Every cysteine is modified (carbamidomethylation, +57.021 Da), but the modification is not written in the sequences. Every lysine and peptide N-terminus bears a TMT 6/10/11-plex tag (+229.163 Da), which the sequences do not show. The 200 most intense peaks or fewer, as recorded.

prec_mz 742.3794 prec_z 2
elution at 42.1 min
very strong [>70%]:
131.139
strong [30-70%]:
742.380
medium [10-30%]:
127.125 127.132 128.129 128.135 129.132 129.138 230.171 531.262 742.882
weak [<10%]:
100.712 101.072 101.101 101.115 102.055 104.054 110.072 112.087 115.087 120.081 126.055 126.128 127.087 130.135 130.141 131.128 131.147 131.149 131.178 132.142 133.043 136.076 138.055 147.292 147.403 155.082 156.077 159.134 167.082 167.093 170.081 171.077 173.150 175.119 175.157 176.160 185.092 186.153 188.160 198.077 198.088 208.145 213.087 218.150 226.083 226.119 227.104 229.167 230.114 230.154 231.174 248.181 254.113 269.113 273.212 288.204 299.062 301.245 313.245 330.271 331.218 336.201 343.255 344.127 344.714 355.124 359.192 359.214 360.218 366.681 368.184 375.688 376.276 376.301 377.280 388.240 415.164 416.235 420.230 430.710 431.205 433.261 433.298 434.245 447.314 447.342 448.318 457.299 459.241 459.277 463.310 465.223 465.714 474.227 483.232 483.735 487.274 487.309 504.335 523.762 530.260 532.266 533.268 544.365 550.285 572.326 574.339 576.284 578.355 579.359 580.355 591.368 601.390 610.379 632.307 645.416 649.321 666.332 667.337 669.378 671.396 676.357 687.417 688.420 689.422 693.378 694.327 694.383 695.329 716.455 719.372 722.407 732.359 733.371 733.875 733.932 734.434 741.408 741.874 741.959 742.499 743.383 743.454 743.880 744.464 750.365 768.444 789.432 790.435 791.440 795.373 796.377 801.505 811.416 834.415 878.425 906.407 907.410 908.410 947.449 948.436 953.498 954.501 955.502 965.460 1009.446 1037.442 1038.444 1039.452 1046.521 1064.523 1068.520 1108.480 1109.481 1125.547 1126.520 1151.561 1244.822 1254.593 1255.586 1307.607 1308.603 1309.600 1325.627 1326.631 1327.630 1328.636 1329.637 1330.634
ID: EGDYPDMAK
Estimated confidence: 0.99
Mods: only the fixed ones | Theoretical neutral mass: 1482.7430 Da | Precursor error: +0.8 ppm | Share of listed intensity explained: 78% | Bond coverage: 8 of 8 | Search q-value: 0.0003 | Source protein: Sterol carrier protein 2 (scp2a, A0A669F3B1) | Order taken from the database: none
Identified fragments: 102.055 is Imm-E; 104.054 is Imm-M; 126.128 is reporter; 127.125 is reporter; 127.132 is reporter; 128.129 is reporter; 128.135 is reporter; 129.132 is reporter; 129.138 is reporter; 130.135 is reporter; 130.141 is reporter; 131.139 is reporter; 131.147 is reporter; 131.149 is reporter; 136.076 is Imm-Y; 185.092 is int. PD-CO; 213.087 is int. PD; 230.171 is tag ion; 231.174 is tag ion 13C; 331.218 is a1; 344.127 is int. PDM; 359.214 is b1; 360.218 is b1 13C; 376.276 is y1; 377.280 is y1 13C; 388.240 is a2; 415.164 is int. PDMA; 416.235 is b2; 447.314 is y2; 448.318 is y2 13C; 531.262 is b3; 532.266 is b3 13C; 533.268 is b3 13C2; 578.355 is y3; 579.359 is y3 13C; 666.332 is a4; 667.337 is a4 13C; 676.357 is y4-NH3; 693.378 is y4; 694.327 is b4; 694.383 is y4 13C; 695.329 is b4 13C; 733.371 is precursor-H2O(2+); 733.875 is precursor-H2O(2+) 13C; 742.380 is precursor(2+); 742.882 is precursor(2+) 13C; 743.383 is precursor(2+) 13C2; 743.880 is precursor(2+) 13C3; 790.435 is y5; 791.440 is y5 13C; 906.407 is b6; 907.410 is b6 13C; 908.410 is b6 13C2; 953.498 is y6; 954.501 is y6 13C; 955.502 is y6 13C2; 1009.446 is a7; 1037.442 is b7; 1038.444 is b7 13C; 1039.452 is b7 13C2; 1068.520 is y7; 1108.480 is b8; 1109.481 is b8 13C; 1125.547 is y8

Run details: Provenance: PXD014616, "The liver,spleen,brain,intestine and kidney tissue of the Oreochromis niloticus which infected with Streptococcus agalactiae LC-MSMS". The sample was taken from Oreochromis niloticus niloticus. Sample details: fraction: 5. Protein cleavage by trypsin. Acquisition: HCD on Q Exactive.